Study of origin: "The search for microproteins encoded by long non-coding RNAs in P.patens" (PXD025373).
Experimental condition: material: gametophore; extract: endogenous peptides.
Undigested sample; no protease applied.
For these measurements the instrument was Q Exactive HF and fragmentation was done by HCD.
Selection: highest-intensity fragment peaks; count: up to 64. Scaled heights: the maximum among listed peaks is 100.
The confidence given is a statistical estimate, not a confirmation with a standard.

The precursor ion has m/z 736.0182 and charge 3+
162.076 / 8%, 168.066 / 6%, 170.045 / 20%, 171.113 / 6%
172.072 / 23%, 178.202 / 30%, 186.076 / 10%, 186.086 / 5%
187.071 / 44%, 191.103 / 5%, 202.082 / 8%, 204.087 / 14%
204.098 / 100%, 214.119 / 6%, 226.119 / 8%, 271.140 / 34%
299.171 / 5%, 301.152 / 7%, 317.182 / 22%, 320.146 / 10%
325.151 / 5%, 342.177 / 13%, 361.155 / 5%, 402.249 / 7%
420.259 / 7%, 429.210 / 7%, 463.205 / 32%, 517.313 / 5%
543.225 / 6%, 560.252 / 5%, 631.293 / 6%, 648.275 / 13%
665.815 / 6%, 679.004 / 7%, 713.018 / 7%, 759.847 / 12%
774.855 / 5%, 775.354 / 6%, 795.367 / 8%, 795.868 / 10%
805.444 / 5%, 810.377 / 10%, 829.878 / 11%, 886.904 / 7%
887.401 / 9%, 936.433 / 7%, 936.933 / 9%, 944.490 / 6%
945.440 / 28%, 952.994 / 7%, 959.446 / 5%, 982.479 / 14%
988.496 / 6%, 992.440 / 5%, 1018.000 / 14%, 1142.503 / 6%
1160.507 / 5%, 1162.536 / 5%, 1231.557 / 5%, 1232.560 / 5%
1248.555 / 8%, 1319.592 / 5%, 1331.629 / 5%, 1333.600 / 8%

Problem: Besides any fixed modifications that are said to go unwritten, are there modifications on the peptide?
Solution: None to report.

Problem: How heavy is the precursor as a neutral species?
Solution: The neutral mass is 2205.033 Da, from (m/z − 1.00728) × 3.

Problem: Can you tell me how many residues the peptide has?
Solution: 24 residues.

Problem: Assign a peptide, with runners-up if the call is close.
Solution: GNVASMAEDAKSTAGGAASNVLGQ (firm)

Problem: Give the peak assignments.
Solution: y2 +GQ at 204.098 | y3 +L at 317.182 | y11 at 944.490 | y22^2+ at 1018.000 | b2 +GN at 172.072 | b3 +V at 271.140 | b4 +A at 342.177 | b5 +S at 429.210 | b6 +M at 560.252 | b7 +A at 631.293 | b14 at 1333.600 | b17^2+ +GGA at 759.847 | b18^2+ +A at 795.367 | b21^2+ +SNV at 945.440 | y2-H2O at 186.086 | y2-NH3 at 187.071 | y3-H2O at 299.171 | y21-H2O^2+ at 959.446 | b4-NH3 at 325.151 | b6-NH3 at 543.225 | b19-H2O^2+ at 829.878 | b20-H2O^2+ at 886.904 | b21-H2O^2+ at 936.433 | b21-NH3^2+ at 936.933 | VA internal at 171.113 | SN internal at 202.082 | NV internal at 214.119 | SNV internal at 301.152 | ASMA internal at 361.155 | b18^2+ isotope at 795.868 | b20-H2O^2+ isotope at 887.401

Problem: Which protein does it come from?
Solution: Uncharacterized protein (LOC112291085, A9RXR2), residues 283 to 306.

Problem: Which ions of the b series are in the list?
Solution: b2, b3, b4, b5, b6, b7, b14, b17, b18 and b21.